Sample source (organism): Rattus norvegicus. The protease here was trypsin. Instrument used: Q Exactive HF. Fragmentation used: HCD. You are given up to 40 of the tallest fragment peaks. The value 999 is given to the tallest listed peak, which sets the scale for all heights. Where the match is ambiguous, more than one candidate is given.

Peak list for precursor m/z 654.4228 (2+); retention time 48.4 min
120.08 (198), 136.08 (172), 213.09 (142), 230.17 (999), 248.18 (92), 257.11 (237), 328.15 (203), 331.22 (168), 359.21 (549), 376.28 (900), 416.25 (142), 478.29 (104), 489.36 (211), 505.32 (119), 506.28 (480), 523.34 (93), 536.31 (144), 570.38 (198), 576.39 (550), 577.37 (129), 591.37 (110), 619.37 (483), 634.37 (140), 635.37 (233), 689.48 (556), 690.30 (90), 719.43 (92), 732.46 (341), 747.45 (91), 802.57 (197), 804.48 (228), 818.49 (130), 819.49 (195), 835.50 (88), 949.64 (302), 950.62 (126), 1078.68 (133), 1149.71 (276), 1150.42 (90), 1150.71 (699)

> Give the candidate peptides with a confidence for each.
(tmt)-EFILSLK(tmt)
Chance of being right: 99%

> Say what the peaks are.
376.28 y1 | 489.36 y2 | 576.39 y3 | 689.48 y4 | 949.64 y6 | 359.21 b1 | 506.28 b2 | 619.37 b3 | 732.46 b4 | 819.49 b5 | 331.22 a1 | 478.29 a2 | 591.37 a3 | 120.08 immonium F | 230.17 intact tag

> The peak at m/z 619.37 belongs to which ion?
The ion observed at m/z 619.37 is b3. It represents the first 3 residues (EFI), charge 1+.

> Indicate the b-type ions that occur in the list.
b1, b2, b3, b4 and b5.

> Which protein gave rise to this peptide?
Neurolysin, mitochondrial (Nln, P42676), residues 335 to 341.